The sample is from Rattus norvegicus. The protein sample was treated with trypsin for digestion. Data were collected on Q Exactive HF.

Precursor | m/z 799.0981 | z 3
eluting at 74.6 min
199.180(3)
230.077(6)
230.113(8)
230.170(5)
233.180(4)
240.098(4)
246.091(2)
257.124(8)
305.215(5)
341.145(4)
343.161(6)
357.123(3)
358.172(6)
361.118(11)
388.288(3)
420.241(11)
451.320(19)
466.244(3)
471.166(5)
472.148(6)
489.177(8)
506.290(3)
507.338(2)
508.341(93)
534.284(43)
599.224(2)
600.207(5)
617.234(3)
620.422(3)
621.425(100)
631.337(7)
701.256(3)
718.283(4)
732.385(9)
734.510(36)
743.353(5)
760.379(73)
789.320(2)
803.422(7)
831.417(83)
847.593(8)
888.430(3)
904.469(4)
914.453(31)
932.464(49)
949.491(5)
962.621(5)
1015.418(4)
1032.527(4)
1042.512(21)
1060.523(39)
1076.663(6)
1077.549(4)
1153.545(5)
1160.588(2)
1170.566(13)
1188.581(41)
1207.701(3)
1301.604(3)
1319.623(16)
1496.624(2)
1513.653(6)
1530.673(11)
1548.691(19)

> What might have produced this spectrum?
(tmtpro)-DNPEATQQMNDLIIGK(tmtpro), 99%

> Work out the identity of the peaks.
y3 (621.425), y2 (508.341), b5 (831.417), b4 (760.379), b6 (932.464), b2 (534.284), b8 (1188.581), b7 (1060.523), y4 (734.510), b6-H2O (914.453), b7-H2O (1042.512), b11 (1548.691), y1 (451.320), b9 (1319.623), b8-H2O (1170.566), internal MND (361.118), b11-H2O (1530.673), b1 (420.241), a4 (732.385), internal QMND (489.177), y5 (847.593), internal TQ (230.113), internal QQ (257.124), b3 (631.337), a5 (803.422), internal TQQ (358.172), y7 (1076.663), internal NDL (343.161), internal ND (230.077), b4-NH3 (743.353), cleaved tag (305.215), y6 (962.621), a6 (904.469), a7 (1032.527), internal NPE (341.145), b9-H2O (1301.604), y8 (1207.701), a2 (506.290), a8 (1160.588), internal MN (246.091)

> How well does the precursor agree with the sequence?
Taking 799.0976 as the calculated m/z, the error equals +0.6 ppm.

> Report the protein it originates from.
E3 ubiquitin-protein ligase UBR4 (Ubr4, Q2TL32), residues 3946 to 3961.

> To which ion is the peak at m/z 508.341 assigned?
The annotation at m/z 508.341 is y2, which stands for the last 2 residues (GK), charge 1+.

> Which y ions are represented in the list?
y1, y2, y3, y4, y5, y6, y7 and y8.